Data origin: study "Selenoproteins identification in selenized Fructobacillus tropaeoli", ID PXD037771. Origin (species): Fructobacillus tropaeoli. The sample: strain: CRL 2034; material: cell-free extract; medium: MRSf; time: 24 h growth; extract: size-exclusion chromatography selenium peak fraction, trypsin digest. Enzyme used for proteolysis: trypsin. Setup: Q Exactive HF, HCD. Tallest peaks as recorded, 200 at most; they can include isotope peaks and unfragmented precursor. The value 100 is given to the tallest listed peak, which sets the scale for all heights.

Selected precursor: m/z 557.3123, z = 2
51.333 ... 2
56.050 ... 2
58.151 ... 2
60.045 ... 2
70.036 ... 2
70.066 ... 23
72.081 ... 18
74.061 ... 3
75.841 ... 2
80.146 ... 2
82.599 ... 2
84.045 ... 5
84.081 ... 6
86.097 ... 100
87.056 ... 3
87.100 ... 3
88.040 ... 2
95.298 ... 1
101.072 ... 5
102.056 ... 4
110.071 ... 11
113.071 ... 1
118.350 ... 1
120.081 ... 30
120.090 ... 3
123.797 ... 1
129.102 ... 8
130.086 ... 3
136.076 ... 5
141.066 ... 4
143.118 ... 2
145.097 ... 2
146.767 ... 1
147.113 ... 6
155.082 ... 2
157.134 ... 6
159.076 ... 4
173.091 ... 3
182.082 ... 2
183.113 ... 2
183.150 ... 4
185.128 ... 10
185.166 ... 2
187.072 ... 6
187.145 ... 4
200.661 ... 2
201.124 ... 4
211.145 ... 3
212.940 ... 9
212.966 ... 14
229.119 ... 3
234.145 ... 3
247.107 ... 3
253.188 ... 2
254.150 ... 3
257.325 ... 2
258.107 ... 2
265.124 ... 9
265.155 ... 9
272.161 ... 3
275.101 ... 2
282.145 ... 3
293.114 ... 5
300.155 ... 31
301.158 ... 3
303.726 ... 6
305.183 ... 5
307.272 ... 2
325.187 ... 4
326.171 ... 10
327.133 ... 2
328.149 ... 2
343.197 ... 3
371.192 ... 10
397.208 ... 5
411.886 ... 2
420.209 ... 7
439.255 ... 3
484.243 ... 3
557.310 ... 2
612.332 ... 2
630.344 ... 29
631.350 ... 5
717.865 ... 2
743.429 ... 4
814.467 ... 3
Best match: ADLALPLDASK
Match probability: 99%
Other contenders: none
Mods: none
Chemical formula: C49H84N12O17
Share of listed intensity explained: 61%
Backbone bonds with an ion: 8 of 10
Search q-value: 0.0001
Source protein: Adenine deaminase (ade, A0ABN9YSL0)
Species: Fructobacillus tropaeoli
Residues the ladder does not order: A1-D2, P6-L7
Peak identities:
- immonium S, 60.045
- immonium P, 70.066
- immonium K-NH3, 84.081
- immonium L/I, 86.097
- immonium L/I isotope, 87.100
- immonium D, 88.040
- y1-H2O, 129.102
- y1-NH3, 130.086
- y1, 147.113
- internal-LA-CO, 157.134
- a2, 159.076
- internal-LP-CO, 183.150
- internal-LA, 185.128
- b2, 187.072
- internal-DL-CO, 201.124
- internal-LP, 211.145
- internal-DL, 229.119
- y2, 234.145
- a3, 272.161
- b3-H2O, 282.145
- b3, 300.155
- b3 isotope, 301.158
- y3, 305.183
- internal-PLD, 326.171
- a4, 343.197
- b4, 371.192
- internal-PLDA, 397.208
- y4, 420.209
- internal-LPLD, 439.255
- internal-PLDAS, 484.243
- prec 2+, 557.310
- y6-H2O, 612.332
- y6, 630.344
- y6 isotope, 631.350
- y7, 743.429
- y8, 814.467